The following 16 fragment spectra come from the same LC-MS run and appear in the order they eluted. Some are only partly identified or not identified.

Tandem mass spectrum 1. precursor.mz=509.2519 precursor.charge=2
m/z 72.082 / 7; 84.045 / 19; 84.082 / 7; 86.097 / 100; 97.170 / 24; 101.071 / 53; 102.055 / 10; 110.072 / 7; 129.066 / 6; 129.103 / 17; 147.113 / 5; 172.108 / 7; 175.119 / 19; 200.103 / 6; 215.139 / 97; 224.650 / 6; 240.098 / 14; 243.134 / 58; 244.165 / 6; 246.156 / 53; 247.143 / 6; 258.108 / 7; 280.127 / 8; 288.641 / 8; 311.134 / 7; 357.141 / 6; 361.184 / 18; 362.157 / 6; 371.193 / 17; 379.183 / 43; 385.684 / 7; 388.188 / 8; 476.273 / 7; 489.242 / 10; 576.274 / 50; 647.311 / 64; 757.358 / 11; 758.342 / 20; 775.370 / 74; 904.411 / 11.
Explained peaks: y1+ +R = 175.12 | y2+ +A = 246.16 | y3+ +D = 361.18 | y4+ +Q = 489.24 | y5+ +S = 576.27 | y5++ = 288.64 | y6+ +A = 647.31 | y7+ +Q = 775.37 | y7++ = 388.19 | y8+ +E = 904.41 | b2+ +LE = 243.13 | b3+ +Q = 371.19 | y5-NH3++ = 280.13 | y7-H2O+ = 757.36 | y7-NH3+ = 758.34 | y7-H2O++ = 379.18 | a2+ = 215.14 | QA-CO internal = 172.11 | QA internal = 200.10 | EQ-H2O internal = 240.10 | EQ internal = 258.11 | immonium E-H2O = 84.05 | immonium L/I = 86.10 | immonium Q = 101.07 | immonium E = 102.06
Rank 1: LEQASQDAR 0.99
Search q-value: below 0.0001
Source protein: Zinc finger protein swm (swm, Q9VIV2)
Protein positions: 140-148
Precursor neutral mass: 1016.489 Da

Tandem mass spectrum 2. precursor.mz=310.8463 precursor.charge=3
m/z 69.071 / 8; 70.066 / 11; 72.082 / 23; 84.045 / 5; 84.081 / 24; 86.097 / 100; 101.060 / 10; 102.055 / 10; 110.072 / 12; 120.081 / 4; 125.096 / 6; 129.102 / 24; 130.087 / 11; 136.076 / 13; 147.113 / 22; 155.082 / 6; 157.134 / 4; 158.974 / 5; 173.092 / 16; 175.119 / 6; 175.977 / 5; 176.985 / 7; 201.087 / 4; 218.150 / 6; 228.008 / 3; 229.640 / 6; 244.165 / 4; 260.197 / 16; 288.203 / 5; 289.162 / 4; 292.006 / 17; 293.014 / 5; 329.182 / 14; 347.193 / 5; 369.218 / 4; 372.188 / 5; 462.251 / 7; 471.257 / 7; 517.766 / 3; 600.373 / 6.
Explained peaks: y1+ +K = 147.11 | y2+ +A = 218.15 | y3+ +E = 347.19 | b3+ +KEN = 372.19 | b4+ +V = 471.26 | y1-H2O+ = 129.10 | y1-NH3+ = 130.09 | y3-H2O+ = 329.18 | EA-CO internal = 173.09 | EA internal = 201.09 | immonium V = 72.08 | immonium E-H2O = 84.05 | immonium K-NH3 = 84.08 | immonium L/I = 86.10 | immonium E = 102.06
Rank 1: KENVLEAK 0.99
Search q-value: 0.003
Source protein: Drosophila dodeca-satellite protein 1 (Dp1, Q9U982)
Protein positions: 648-655
Precursor neutral mass: 929.517 Da

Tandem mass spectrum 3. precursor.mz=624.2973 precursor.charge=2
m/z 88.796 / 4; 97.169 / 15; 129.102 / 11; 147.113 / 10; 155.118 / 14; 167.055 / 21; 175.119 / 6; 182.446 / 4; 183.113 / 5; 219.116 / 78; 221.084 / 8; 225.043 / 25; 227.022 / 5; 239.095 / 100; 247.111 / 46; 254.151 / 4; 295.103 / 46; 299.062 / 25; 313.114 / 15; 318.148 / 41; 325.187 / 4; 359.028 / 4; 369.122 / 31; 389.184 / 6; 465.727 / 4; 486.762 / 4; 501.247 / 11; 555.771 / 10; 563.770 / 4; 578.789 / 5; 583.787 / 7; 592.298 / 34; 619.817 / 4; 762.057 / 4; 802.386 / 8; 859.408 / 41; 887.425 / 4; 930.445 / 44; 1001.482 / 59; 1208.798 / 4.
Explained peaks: y1+ +K = 147.11 | y7+ = 802.39 | y8+ +G = 859.41 | y9+ +A = 930.45 | y9++ = 465.73 | y10+ +A = 1001.48 | y10++ = 501.25 | b2+ +M(+15.99)V = 247.11 | b3+ +A = 318.15 | b4+ +A = 389.18 | y1-H2O+ = 129.10 | b2-CH4SO+ = 183.11 | b3-CH4SO+ = 254.15 | b4-CH4SO+ = 325.19 | a2+ = 219.12 | parent-CH4SO++ = 592.30
Rank 1: M(+15.99)VAAGGAC(+125.05)GNKK 0.90
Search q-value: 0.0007
Source protein: Vinculin (Vinc, O46037)
Protein positions: 531-542
Precursor neutral mass: 1246.580 Da

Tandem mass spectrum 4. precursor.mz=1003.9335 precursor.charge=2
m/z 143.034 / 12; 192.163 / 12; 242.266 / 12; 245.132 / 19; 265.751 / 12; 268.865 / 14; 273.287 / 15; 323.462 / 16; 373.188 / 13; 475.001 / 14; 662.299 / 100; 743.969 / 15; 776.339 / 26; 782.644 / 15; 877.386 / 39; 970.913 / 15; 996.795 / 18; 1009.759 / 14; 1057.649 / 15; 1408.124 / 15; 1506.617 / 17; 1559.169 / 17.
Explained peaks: y6+ = 662.30 | y7+ +N = 776.34 | y8+ +T = 877.39 | y13+ = 1506.62 | b2+ +ML = 245.13 | b3+ +Q = 373.19
Rank 1: MLQQDEEQQTNPTDDSK 0.90
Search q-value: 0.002
Source protein: Nuclear pore complex protein Nup205 (Nup205, Q8IQV9)
Protein positions: 1839-1855
Precursor neutral mass: 2005.852 Da

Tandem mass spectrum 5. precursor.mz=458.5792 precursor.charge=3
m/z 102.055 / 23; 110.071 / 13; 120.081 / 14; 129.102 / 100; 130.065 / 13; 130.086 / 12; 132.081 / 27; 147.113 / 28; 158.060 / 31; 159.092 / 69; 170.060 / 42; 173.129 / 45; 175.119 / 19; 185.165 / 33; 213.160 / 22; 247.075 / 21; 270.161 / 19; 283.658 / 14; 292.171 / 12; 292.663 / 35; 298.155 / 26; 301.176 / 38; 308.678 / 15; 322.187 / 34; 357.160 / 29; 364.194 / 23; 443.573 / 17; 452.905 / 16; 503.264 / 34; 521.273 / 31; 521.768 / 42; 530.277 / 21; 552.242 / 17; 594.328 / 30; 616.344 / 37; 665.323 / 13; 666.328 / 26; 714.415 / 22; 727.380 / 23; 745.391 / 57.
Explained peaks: y1+ +K = 147.11 | y3+ +C(+125.05)K = 503.26 | y4+ +L = 616.34 | y4++ = 308.68 | y5+ +E = 745.39 | y9++ = 594.33 | b4+ = 530.28 | y1-H2O+ = 129.10 | y1-NH3+ = 130.09 | y5-H2O+ = 727.38 | y5-H2O++ = 364.19 | y8-H2O++ = 521.27 | y8-NH3++ = 521.77 | b2-NH3+ = 298.16 | parent-NH3+++ = 452.91 | C(+125.05)K internal = 357.16 | immonium E = 102.06 | immonium W = 159.09
Rank 1: WKQSVELC(+125.05)KK 0.99
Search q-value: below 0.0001
Source protein: Clathrin heavy chain (Chc, P29742)
Protein positions: 1522-1531
Precursor neutral mass: 1372.716 Da

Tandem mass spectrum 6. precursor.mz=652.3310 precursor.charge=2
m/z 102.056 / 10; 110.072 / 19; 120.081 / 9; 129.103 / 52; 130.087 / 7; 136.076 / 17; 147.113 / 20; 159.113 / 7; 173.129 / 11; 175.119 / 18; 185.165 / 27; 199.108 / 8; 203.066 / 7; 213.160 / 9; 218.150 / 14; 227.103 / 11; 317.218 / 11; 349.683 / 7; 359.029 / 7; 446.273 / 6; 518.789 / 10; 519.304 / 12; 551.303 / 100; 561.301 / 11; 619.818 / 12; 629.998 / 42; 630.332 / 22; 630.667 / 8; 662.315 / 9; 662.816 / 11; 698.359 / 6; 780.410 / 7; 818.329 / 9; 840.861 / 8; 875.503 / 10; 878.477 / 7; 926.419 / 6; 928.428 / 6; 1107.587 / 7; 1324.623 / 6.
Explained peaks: y1+ +K = 147.11 | y2+ +A = 218.15 | y3+ +V = 317.22 | y8+ = 875.50 | y10++ +PE = 551.30 | b2+ +SD = 203.07 | y1-H2O+ = 129.10 | y1-NH3+ = 130.09 | y10-CH4SO++ = 519.30 | immonium E = 102.06
Rank 1: SDPENM(+15.99)LAIVAK 0.90
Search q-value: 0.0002
Source protein: Myosin heavy chain 95F (jar, Q01989)
Protein positions: 767-778
Precursor neutral mass: 1302.647 Da

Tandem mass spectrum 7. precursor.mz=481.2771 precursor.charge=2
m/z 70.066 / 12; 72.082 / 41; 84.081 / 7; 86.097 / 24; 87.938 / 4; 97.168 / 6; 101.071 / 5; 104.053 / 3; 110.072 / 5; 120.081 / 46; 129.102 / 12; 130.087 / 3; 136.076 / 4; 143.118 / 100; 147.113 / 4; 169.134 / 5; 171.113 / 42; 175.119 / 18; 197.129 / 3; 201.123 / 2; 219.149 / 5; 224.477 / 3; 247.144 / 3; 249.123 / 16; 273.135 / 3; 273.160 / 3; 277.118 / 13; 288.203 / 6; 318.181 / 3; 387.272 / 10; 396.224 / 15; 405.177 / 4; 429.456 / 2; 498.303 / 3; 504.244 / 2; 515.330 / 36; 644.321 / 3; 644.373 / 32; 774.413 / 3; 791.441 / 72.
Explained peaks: y1+ +R = 175.12 | y2+ +I = 288.20 | y3+ +V = 387.27 | y4+ +Q = 515.33 | y5+ +E = 644.37 | y6+ +F = 791.44 | y6++ = 396.22 | b2+ +AV = 171.11 | b3+ +F = 318.18 | y4-NH3+ = 498.30 | y6-NH3+ = 774.41 | a2+ = 143.12 | VF-CO internal = 219.15 | VF internal = 247.14 | FE-CO internal = 249.12 | FE internal = 277.12 | FEQ internal = 405.18 | VFEQ internal = 504.24 | immonium V = 72.08 | immonium L/I = 86.10 | immonium Q = 101.07 | immonium F = 120.08
Rank 1: AVFEQVIR 0.99
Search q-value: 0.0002
Source protein: phosphoinositide 5-phosphatase (Synj, Q5U0V7)
Protein positions: 875-882
Precursor neutral mass: 960.540 Da

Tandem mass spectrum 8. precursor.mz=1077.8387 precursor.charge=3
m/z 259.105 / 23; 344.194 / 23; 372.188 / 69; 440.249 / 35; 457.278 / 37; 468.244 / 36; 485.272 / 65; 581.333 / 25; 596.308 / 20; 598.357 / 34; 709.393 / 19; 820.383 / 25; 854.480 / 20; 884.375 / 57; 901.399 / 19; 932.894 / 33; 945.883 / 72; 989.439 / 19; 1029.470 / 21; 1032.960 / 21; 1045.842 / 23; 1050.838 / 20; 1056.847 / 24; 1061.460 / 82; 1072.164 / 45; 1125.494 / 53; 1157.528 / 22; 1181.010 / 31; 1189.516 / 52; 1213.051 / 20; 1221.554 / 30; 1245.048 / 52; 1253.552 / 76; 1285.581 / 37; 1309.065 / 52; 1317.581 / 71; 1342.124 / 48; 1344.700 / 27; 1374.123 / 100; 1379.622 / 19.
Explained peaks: y7+ = 884.38 | y18++ = 932.89 | y19++ +L = 989.44 | y20++ +S = 1032.96 | y21++ +G = 1061.46 | y22++ +Q = 1125.49 | y23++ +Q = 1189.52 | y24++ +Q = 1253.55 | y25++ +Q = 1317.58 | y26++ +L = 1374.12 | b4+ = 372.19 | b5+ +I = 485.27 | b6+ +L = 598.36 | b8+ +QQ = 854.48 | y7-CH4SO+ = 820.38 | y21-CH4SO++ = 1029.47 | y23-CH4SO++ = 1157.53 | y23-NH3++ = 1181.01 | y24-CH4SO++ = 1221.55 | y24-NH3++ = 1245.05 | y25-CH4SO++ = 1285.58 | y25-NH3++ = 1309.07 | y26-CH4SO++ = 1342.12 | b5-NH3+ = 468.24 | b6-NH3+ = 581.33 | b7-NH3+ = 709.39 | a4+ = 344.19 | a5+ = 457.28 | parent-NH3+++ = 1072.16 | SGN internal = 259.11
Rank 1: LSGNILQQQQGSLSSSSSGGDSTKPM(+15.99)M(+15.99)FGNR 0.90
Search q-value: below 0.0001
Precursor neutral mass: 3230.494 Da

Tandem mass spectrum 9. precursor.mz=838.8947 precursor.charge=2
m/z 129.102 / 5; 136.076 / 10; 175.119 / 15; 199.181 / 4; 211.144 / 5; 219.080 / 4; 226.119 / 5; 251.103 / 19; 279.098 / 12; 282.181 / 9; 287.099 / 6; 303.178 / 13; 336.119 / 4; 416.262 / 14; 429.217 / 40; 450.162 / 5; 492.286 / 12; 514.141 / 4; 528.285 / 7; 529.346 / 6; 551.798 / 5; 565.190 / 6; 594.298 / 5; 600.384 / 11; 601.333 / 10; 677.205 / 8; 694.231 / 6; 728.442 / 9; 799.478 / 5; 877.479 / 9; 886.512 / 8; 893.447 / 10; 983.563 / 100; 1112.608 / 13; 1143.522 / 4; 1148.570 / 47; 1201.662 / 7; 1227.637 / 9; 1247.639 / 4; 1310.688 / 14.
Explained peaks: y1+ +R = 175.12 | y2+ +Q = 303.18 | y3+ +L = 416.26 | y4+ +L = 529.35 | y5+ +A = 600.38 | y6+ +Q = 728.44 | y7+ +A = 799.48 | y8+ +S = 886.51 | y9+ +P = 983.56 | y9++ = 492.29 | y10+ +E = 1112.61 | y11+ +D = 1227.64 | b2+ +DY = 279.10 | b3+ +G = 336.12 | b4+ +N = 450.16 | b5+ +D = 565.19 | b6+ +E = 694.23 | b6-NH3+ = 677.21 | a2+ = 251.10 | GND internal = 287.10 | immonium Y = 136.08
Rank 1: DYGNDEPSAQALLQR 0.99
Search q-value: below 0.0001
Source protein: Karst, isoform E (kst, A8JNJ6)
Protein positions: 789-803
Precursor neutral mass: 1675.775 Da

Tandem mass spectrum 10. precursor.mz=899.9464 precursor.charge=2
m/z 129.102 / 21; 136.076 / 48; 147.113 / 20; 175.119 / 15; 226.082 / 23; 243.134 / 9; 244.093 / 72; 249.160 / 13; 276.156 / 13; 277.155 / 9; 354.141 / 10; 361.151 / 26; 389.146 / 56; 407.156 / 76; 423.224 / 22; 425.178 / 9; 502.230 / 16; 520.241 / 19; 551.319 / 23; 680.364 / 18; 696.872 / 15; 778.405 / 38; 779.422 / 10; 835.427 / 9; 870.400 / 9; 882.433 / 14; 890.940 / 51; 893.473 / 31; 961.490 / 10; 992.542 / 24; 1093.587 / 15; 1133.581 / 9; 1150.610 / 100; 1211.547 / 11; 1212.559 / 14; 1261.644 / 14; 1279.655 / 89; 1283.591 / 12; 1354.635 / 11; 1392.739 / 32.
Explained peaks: y1+ +K = 147.11 | y2+ +E = 276.16 | y3+ +F = 423.22 | y4+ +K = 551.32 | y5+ +E = 680.36 | y7+ +NV = 893.47 | y8+ +V = 992.54 | y9+ +T = 1093.59 | y10+ +G = 1150.61 | y11+ +E = 1279.66 | y12+ +L = 1392.74 | y12++ = 696.87 | y13++ +Y = 778.41 | y14++ +N = 835.43 | b2+ +EN = 244.09 | b3+ +Y = 407.16 | b4+ +L = 520.24 | y1-H2O+ = 129.10 | y10-NH3+ = 1133.58 | y11-H2O+ = 1261.64 | b2-H2O+ = 226.08 | b3-H2O+ = 389.15 | b4-H2O+ = 502.23 | parent-H2O++ = 890.94 | LE internal = 243.13 | YL-CO internal = 249.16 | YL internal = 277.16 | immonium Y = 136.08
Rank 1: ENYLEGTVNVEKFEK 0.99
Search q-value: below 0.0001
Precursor neutral mass: 1797.878 Da

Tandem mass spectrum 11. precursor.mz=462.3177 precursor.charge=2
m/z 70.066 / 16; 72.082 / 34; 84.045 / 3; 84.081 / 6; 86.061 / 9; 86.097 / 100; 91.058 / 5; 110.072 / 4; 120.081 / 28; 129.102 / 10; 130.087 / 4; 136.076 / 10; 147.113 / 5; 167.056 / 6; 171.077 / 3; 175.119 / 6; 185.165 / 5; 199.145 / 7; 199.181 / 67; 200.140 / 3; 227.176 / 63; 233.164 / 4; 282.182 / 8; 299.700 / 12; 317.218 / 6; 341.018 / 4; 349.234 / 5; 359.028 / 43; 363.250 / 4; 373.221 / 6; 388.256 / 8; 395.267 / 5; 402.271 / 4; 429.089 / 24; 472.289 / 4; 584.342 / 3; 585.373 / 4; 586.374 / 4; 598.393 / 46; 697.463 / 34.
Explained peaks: y1+ +K = 147.11 | y3+ +LG = 317.22 | y4+ +A = 388.26 | y6+ +PL = 598.39 | y6++ = 299.70 | y7+ +V = 697.46 | y7++ = 349.23 | b2+ +LI = 227.18 | y1-H2O+ = 129.10 | y1-NH3+ = 130.09 | a2+ = 199.18 | PLA internal = 282.18 | PLAL internal = 395.27 | immonium P = 70.07 | immonium V = 72.08 | immonium K-NH3 = 84.08 | immonium L/I = 86.10
Rank 1: LIVPLALGK 0.98
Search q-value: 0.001
Source protein: Solute carrier family 35 member E1 homolog (CG14621, Q9VR50)
Protein positions: 80-88
Precursor neutral mass: 922.621 Da

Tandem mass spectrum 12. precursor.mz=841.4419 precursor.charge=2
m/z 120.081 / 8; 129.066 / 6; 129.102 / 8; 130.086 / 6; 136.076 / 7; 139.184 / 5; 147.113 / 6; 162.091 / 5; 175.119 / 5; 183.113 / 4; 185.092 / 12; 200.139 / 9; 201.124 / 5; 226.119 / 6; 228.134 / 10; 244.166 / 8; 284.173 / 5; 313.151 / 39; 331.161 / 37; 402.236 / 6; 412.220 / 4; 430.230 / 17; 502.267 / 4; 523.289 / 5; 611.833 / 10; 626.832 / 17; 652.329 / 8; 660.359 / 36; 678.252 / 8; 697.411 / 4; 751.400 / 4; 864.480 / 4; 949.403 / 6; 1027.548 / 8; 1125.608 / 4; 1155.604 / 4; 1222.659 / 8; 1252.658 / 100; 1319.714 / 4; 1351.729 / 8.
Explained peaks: y1+ +K = 147.11 | y5+ = 523.29 | y6+ +E = 652.33 | y7+ +V = 751.40 | y8+ +L = 864.48 | y9+ +Y = 1027.55 | y10+ +Q = 1155.60 | y11+ +P = 1252.66 | y11++ = 626.83 | y12+ +V = 1351.73 | b3+ +TTQ = 331.16 | b4+ +V = 430.23 | y1-H2O+ = 129.10 | y1-NH3+ = 130.09 | b2-H2O+ = 185.09 | b3-H2O+ = 313.15 | b4-H2O+ = 412.22 | a4+ = 402.24 | AG internal = 129.07 | QV-CO internal = 200.14 | PQ internal = 226.12 | QV internal = 228.13 | PQYL internal = 502.27 | immonium F = 120.08 | immonium Y = 136.08
Rank 1: TTQVPQYLVEAGFTK 0.99
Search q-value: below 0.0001
Source protein: RNA helicase (l(2)37Cb, Q9VIZ3)
Protein positions: 282-296
Precursor neutral mass: 1680.869 Da

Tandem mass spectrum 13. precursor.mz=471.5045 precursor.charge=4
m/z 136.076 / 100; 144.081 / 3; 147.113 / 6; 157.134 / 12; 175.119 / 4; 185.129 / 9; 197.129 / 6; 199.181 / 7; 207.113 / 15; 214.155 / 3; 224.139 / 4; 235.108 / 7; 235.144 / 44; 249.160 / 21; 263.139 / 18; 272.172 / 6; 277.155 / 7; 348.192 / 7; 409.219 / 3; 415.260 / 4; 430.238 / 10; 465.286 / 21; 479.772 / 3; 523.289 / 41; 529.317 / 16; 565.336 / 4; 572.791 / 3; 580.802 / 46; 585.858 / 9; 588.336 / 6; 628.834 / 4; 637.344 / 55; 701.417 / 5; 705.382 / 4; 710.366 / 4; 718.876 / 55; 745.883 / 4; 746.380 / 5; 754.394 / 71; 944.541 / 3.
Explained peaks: y1+ +R = 175.12 | y2+ +P = 272.17 | y6++ = 430.24 | y7++ +V = 479.77 | y8++ +S = 523.29 | y9++ +D = 580.80 | y10++ +L = 637.34 | y11++ +Y = 718.88 | y12++ +A = 754.39 | b2+ +VY = 263.14 | y5-NH3+ = 705.38 | y10-NH3++ = 628.83 | y11-NH3++ = 710.37 | y12-NH3++ = 745.88 | a2+ = 235.14 | IA-CO internal = 157.13 | IA internal = 185.13 | AY-CO internal = 207.11 | AY internal = 235.11 | YI-CO internal = 249.16 | YI internal = 277.16 | YIA internal = 348.19 | immonium Y = 136.08 | y12-NH3++ isotope = 746.38
Rank 1: VYIAYLDSVHFFRPR 0.99
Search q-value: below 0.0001
Source protein: histone acetyltransferase (nej, M9MS40)
Protein positions: 2056-2070
Precursor neutral mass: 1881.989 Da

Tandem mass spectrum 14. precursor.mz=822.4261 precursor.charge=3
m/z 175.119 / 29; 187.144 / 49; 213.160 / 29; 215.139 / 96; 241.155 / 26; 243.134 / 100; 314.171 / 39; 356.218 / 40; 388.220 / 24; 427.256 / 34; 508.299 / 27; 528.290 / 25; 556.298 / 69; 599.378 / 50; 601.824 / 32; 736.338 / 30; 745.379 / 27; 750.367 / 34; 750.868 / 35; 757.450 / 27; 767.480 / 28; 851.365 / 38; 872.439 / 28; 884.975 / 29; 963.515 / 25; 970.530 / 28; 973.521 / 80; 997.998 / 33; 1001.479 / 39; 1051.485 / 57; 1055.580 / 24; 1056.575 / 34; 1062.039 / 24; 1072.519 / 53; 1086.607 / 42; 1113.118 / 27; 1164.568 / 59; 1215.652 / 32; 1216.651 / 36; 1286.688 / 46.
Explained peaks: y6+ = 736.34 | y7+ +D = 851.37 | y9+ +SI = 1051.49 | y10+ +I = 1164.57 | y17++ = 998.00 | y18++ +K = 1062.04 | b2+ +TL = 215.14 | b9+ = 1055.58 | b9++ = 528.29 | b10++ +F = 601.82 | b16-H2O++ = 884.98 | a2+ = 187.14 | EII internal = 356.22
Rank 1: TLQKDEIINFVISIDGDNM(+15.99)RK 0.90
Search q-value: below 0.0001
Source protein: RE02581p (Nrd1, Q5U158)
Protein positions: 994-1014
Precursor neutral mass: 2464.256 Da

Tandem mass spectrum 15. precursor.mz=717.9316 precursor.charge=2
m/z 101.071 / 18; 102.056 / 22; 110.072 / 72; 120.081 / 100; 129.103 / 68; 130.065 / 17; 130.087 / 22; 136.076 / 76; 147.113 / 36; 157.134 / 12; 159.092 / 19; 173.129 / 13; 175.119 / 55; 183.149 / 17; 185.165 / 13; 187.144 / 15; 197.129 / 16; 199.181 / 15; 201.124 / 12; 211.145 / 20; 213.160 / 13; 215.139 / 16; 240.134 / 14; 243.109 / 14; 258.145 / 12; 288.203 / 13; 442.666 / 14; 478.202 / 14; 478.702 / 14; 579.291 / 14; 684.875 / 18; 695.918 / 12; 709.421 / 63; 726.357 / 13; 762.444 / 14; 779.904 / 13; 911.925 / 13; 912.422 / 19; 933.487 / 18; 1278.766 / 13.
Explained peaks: y1+ +R = 175.12 | y12+ = 1278.77 | parent-NH3++ = 709.42 | immonium F = 120.08
Rank 1: RAAVTAIGFILFR 0.60; alternatively none of these 0.40
Precursor neutral mass: 1433.849 Da

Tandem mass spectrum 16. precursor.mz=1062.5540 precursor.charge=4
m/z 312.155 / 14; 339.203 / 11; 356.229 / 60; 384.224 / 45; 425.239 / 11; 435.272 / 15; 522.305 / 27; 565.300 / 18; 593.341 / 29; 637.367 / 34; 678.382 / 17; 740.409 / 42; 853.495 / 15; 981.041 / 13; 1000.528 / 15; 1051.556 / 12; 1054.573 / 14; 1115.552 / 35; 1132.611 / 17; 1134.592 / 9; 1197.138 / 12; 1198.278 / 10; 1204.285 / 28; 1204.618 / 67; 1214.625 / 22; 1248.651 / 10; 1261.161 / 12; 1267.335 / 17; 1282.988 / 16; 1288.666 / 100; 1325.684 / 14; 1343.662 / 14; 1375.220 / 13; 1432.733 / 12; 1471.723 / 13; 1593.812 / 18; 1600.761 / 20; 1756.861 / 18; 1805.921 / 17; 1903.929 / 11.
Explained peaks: y3+ +FIR = 435.27 | y4+ +S = 522.31 | y5+ +A = 593.34 | y6+ +F = 740.41 | y7+ +I = 853.50 | y8+ +M(+15.99) = 1000.53 | y9+ +D = 1115.55 | y10+ +V = 1214.63 | y11+ +E = 1343.66 | y12+ +Q = 1471.72 | y13+ +E = 1600.76 | y15+ +GV = 1756.86 | y16+ +F = 1903.93 | y28++ = 1593.81 | y32++ = 1805.92 | y32+++ = 1204.29 | y35+++ +PGV = 1288.67 | b4+ = 384.22 | b7+ +PGV = 637.37 | y9-CH4SO+ = 1051.56 | a4+ = 356.23 | PVD internal = 312.16 | PVDL internal = 425.24 | PGVPVD internal = 565.30 | y32+++ isotope = 1204.62
Rank 1: GVNLPGVPVDLPAVSEKDKSDLLFGVEQEVDM(+15.99)IFASFIR 0.90
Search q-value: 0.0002
Source protein: Pyruvate kinase (Pyk, O62619)
Protein positions: 211-249
Precursor neutral mass: 4246.187 Da

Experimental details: The sample was taken from Drosophila melanogaster. Conditions of this sample: strain: S2R+; material: cells; genotype: control knockdown (lacZ dsRNA). The proteins were cleaved with trypsin. Precursors were fragmented using HCD; instrument: Q Exactive Plus.